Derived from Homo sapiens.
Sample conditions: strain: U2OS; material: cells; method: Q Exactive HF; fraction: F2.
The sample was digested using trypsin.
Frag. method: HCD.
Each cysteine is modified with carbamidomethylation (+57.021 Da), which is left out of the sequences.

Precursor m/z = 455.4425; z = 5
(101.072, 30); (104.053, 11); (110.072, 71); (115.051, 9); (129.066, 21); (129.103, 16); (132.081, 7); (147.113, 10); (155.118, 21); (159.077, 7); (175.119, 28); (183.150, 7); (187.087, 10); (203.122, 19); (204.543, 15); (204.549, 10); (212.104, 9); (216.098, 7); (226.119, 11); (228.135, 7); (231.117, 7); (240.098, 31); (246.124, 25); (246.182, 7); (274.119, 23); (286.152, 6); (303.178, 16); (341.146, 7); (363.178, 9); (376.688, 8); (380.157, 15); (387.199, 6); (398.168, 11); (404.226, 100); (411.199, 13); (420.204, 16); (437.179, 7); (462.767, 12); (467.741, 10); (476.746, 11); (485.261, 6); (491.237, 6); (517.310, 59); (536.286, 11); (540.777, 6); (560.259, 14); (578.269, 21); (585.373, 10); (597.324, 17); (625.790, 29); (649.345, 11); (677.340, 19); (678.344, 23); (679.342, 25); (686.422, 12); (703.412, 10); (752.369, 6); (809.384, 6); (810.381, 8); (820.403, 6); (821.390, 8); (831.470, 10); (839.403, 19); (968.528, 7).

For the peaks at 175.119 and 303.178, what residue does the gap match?
They sit 128.059 apart, and that matches glutamine (Q) (residue mass 128.059).

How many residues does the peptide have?
20 residues.

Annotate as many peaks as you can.
175.119 = y1 +R, 303.178 = y2 +Q, 404.226 = y3 +T, 517.310 = y4 +I, 703.412 = y6 +SV, 831.470 = y7 +Q, 968.528 = y8 +H, 597.324 = y10^2 +PQ, 752.369 = b7, 376.688 = b7^2, 839.403 = b8 +S, 420.204 = b8^2, 476.746 = b9^2 +L, 540.777 = b10^2 +Q, 286.152 = y2-NH3, 387.199 = y3-NH3, 821.390 = b8-H2O, 411.199 = b8-H2O^2, 467.741 = b9-H2O^2, 820.403 = b15-H2O^2, 159.077 = int(SA), 216.098 = int(QS), 226.119 = int(QP), 363.178 = int(PQH), 491.237 = int(QPQH), 578.269 = int(PQHQS), 677.340 = int(PQHQSV), 101.072 = Imm-Q, 110.072 = Imm-H

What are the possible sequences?
KVDHNSASLQPQHQSVITQR
Confidence in the match: 0.99

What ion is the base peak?
That peak, m/z 404.226, is y3: the last 3 residues (TQR), charge 1+.